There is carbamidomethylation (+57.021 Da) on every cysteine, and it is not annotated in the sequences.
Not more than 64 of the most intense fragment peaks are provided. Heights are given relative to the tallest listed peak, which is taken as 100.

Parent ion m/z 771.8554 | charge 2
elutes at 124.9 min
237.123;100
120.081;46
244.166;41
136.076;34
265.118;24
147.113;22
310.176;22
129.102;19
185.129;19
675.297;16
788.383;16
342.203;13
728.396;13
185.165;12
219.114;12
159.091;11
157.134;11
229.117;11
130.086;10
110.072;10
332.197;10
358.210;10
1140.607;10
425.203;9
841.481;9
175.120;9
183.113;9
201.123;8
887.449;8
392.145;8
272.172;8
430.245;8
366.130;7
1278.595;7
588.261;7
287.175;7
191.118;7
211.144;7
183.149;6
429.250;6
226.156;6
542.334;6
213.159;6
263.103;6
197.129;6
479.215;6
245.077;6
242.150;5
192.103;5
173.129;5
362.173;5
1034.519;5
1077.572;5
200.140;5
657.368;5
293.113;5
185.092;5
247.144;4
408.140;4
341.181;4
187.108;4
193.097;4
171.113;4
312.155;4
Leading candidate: TYEDFVLSYDYK (confidence 99%)
PTMs: none; Formula: C73H99N13O24; Calculated monoisotopic mass: 1541.6926 Da; Source protein: Endonuclease G, mitochondrial (cps-6, Q95NM6); Organism: Caenorhabditis elegans; Measured neutral mass: 1541.696 Da; Order taken from the database: T1-Y2, E3-D4
Assigned peaks:
- imm(F), 120.081
- y1-H2O, 129.102
- y1-NH3, 130.086
- imm(Y), 136.076
- y1, 147.113
- internal-LS-CO, 173.129
- internal-LS-H2O, 183.113
- internal-VL-CO, 185.165
- internal-LS, 201.123
- internal-VL, 213.159
- a2, 237.123
- internal-ED, 245.077
- internal-FV, 247.144
- internal-DF, 263.103
- b2, 265.118
- internal-YE, 293.113
- y2, 310.176
- internal-DFV, 362.173
- internal-SYD, 366.130
- internal-EDF, 392.145
- internal-YED, 408.140
- y3, 425.203
- internal-LSYD, 479.215
- y4, 588.261
- y5, 675.297
- y6, 788.383
- y7, 887.449
- y8, 1034.519
- y10, 1278.595
Probably co-isolated: IAFAGNQLADLANPK, charge 2, m/z 771.92; its peaks: b2 185.129, y2 244.166, b3 332.197, y3 358.210, y5 542.334, y7 728.396, y8 841.481, y11 1140.607

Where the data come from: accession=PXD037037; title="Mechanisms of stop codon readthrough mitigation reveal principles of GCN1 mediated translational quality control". The study's record names Caenorhabditis elegans and Homo sapiens. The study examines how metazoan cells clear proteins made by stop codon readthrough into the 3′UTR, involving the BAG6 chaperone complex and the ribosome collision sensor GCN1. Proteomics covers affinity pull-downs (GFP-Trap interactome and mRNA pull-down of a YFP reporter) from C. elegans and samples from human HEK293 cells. Proteins were subjected to digestion with trypsin. Mass spectrometer: Q Exactive HF. Fragmentation method: HCD.